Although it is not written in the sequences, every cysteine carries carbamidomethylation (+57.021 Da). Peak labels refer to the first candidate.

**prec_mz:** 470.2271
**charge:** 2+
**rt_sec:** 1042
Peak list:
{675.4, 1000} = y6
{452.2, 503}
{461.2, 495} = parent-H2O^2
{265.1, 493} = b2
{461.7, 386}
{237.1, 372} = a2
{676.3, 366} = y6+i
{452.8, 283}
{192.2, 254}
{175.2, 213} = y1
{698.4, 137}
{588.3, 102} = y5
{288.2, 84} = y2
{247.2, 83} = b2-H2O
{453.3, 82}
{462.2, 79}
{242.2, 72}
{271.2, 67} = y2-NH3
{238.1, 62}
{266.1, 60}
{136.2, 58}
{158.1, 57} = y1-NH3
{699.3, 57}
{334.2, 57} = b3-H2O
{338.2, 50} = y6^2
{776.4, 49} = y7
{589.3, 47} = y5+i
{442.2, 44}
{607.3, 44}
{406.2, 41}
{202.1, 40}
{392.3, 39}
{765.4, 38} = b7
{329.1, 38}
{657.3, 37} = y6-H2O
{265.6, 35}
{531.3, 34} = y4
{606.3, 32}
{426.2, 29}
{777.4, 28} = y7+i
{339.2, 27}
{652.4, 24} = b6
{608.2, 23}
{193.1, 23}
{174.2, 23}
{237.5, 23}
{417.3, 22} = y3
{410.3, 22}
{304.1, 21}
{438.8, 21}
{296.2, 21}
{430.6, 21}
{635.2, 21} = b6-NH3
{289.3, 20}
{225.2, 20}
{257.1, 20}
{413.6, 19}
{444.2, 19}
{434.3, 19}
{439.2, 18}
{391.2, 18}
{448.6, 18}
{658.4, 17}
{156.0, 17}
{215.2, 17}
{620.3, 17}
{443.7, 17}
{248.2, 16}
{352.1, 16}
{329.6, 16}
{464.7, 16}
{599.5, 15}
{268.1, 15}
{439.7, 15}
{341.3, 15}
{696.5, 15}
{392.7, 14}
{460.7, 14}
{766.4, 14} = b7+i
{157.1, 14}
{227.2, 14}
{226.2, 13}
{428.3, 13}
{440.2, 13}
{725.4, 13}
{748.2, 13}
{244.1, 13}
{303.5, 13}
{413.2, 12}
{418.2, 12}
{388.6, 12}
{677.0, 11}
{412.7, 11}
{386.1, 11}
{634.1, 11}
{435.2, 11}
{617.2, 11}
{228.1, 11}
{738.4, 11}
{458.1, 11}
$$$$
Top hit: YTSGNEIR [firm]
Formula: C39H62N12O15
Error: -6.5 ppm
Matched intensity: 53%
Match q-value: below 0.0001
Protein: Folate receptor-like domain-containing protein (AB1Y20_020687, A0AB34JUC2)
Neutral mass: 938.440 Da

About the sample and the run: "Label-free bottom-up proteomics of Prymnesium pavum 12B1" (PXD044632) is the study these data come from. The sample material stems from Prymnesium parvum. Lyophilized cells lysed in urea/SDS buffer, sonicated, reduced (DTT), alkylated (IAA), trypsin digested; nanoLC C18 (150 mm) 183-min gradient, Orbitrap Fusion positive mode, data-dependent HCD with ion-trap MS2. Digestion protease: trypsin. Acquisition details: instrument Orbitrap Fusion, fragmentation CID. Expect fragment mass errors of up to 0.5 m/z.